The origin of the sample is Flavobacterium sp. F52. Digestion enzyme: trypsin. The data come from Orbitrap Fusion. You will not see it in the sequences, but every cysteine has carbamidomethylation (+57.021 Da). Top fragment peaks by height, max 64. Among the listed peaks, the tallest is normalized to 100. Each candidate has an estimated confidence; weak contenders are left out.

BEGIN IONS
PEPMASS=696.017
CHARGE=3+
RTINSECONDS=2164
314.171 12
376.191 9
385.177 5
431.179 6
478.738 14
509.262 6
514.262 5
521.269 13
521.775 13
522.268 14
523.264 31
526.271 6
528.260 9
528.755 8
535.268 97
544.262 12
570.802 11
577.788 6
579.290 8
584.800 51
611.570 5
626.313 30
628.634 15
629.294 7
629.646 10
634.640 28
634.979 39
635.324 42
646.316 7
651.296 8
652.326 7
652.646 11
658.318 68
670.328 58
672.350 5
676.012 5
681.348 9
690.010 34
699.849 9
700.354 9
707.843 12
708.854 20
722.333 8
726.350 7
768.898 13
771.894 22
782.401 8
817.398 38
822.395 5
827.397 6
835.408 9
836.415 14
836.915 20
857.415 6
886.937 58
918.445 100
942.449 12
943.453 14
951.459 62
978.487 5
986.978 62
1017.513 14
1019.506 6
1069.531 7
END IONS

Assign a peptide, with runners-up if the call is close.
IAETEKYPHVTFFFSGGR
Confidence in the match: 0.99
Other possibilities: none

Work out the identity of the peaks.
918.445 is y(8)+; 535.268 is b(9)++; 658.318 is y(17)+++; 951.459 is y(16)++; 986.978 is y(17)++; 886.937 is y(15)++; 670.328 is y(6)+; 584.800 is b(10)++; 635.324 is b(11)++; 634.979 is y(16)+++ isotope; 817.398 is y(7)+; 690.010 is p-H2O+++; 523.264 is y(5)+; 626.313 is y(11)++; 634.640 is y(16)+++; 771.894 is y(13)++; 708.854 is b(12)++; 836.915 is y(14)++ isotope; 836.415 is y(14)++; 1017.513 is y(9)+; 942.449 is y(16)-H2O++; 707.843 is y(12)++; 544.262 is b(5)+; 314.171 is b(3)+; 376.191 is y(4)+; 835.408 is b(7)+; 700.354 is b(12)-NH3++; 699.849 is b(12)-H2O++; 782.401 is b(13)++; 652.326 is y(6)-H2O+; 1069.531 is b(9)+; 431.179 is AETE internal; 526.271 is b(9)-H2O++; 827.397 is y(14)-H2O++; 577.788 is y(10)++; 509.262 is y(9)++; 672.350 is b(6)+